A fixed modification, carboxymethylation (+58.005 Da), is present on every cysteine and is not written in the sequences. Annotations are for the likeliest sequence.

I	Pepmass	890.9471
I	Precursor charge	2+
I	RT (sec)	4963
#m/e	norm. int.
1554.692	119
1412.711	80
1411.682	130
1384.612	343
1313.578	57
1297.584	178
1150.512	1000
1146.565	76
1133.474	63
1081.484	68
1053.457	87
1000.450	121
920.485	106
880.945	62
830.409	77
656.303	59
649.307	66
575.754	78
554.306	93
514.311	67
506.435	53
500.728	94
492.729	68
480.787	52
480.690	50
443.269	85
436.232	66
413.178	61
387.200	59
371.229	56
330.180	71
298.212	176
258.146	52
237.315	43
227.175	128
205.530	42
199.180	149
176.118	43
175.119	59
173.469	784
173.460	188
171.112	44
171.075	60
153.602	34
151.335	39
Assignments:
y(1) +R 175.119
y(3) +NF 436.232
y(9) 1053.457
y(10) +P 1150.512
y(10)++ 575.754
y(11) +F 1297.584
y(12) +S 1384.612
b(2) +II 227.175
b(3) +A 298.212
y(10)-NH3 1133.474
a(2) 199.180
int. AV 171.112
int. AVS 258.146
int. IAVS 371.229
Ranked matches:
1. IIAVSFPSTANEDNFR (99%)
PTMs: none
Formula: C79H121N21O26
Theoretical neutral mass: 1779.8792 Da
Precursor mass error: +0.3 ppm
Intensity explained: 45%
Bond coverage: 8 of 15
Precursor neutral mass: 1779.880 Da

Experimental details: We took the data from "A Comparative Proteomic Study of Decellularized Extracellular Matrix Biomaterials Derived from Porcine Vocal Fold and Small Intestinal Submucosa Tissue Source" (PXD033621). Organism(s): Sus scrofa. Recorded for this sample: material: small intestinal submucosa; treatment: decellularized (commercial). The sample was digested using trypsin. Instrument used: Orbitrap Fusion.